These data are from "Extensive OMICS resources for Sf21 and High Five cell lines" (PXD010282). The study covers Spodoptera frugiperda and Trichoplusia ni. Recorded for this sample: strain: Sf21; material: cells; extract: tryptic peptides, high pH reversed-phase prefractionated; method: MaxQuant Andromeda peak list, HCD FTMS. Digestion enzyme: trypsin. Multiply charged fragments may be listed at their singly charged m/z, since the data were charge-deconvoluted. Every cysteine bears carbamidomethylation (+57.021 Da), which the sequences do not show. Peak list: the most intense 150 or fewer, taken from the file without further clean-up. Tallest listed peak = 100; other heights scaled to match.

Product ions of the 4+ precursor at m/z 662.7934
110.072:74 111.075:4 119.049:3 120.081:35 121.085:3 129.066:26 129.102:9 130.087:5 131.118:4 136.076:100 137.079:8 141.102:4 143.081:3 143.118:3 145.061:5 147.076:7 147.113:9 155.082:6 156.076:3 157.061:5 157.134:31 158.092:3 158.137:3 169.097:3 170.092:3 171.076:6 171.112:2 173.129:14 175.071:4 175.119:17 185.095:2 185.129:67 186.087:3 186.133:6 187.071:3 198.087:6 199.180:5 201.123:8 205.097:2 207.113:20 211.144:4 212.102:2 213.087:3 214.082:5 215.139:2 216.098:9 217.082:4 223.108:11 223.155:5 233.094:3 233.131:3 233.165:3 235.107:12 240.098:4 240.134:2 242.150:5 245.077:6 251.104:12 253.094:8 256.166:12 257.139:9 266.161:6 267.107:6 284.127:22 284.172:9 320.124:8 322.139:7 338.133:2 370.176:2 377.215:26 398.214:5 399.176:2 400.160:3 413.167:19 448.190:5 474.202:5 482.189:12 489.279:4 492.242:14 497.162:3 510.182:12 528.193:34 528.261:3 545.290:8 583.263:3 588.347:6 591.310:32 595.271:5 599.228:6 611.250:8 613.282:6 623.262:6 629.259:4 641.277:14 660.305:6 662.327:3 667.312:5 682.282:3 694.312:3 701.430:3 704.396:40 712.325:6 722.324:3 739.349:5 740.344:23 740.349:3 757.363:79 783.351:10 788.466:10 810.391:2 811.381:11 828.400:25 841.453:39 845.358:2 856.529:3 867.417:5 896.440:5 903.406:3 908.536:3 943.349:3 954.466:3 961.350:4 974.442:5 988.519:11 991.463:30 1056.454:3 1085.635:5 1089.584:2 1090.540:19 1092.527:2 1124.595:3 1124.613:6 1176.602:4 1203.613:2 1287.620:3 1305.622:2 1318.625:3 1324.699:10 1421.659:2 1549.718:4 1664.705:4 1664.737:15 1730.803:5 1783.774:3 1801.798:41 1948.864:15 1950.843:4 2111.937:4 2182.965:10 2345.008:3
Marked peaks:
y1 +R 175.119
y3 +TT 377.215
y4 +D 492.242
y5 +V 591.310
y6 +L 704.396
y7 +H 841.453
y8 +F 988.519
y9²⁺ +T 545.290
y10 +S 1176.602
y13 +EDE 1549.718
y14 +D 1664.737
y15 +H 1801.798
y16 +F 1948.864
y17 +Y 2111.937
y18 +A 2182.965
b2 +AG 129.066
b3 +S 216.098
y1-NH3 158.092
y15-H2O 1783.774
b3-H2O 198.087
b7-H2O 682.282
int. GS 145.061
int. SS-CO 147.076
int. SS-H2O 157.061
int. SS 175.071
int. YA-CO 207.113
int. ES 217.082
int. SY-CO 223.108
int. SY-H2O 233.094
int. YA 235.107
int. DE 245.077
int. SY 251.104
int. HD 253.094
int. SSY-H2O 320.124
int. SYA 322.139
int. SSY 338.133
int. FHD 400.160
int. HDED 497.162
H immonium 110.072
F immonium 120.081
Y immonium 136.076
H immonium isotope 111.075
F immonium isotope 121.085
Y immonium isotope 137.079
ID: AGSSYAYFHDEDESTFHLVDTTR, 0.99
PTMs: none | Molecular formula: C116H162N30O42 | Precursor mass error: -0.7 ppm | Cleavages seen: 17 of 22 | Specificity: one end was not made by the enzyme | Order not shown by the fragments: A1-G2, S4-Y5, E11-E13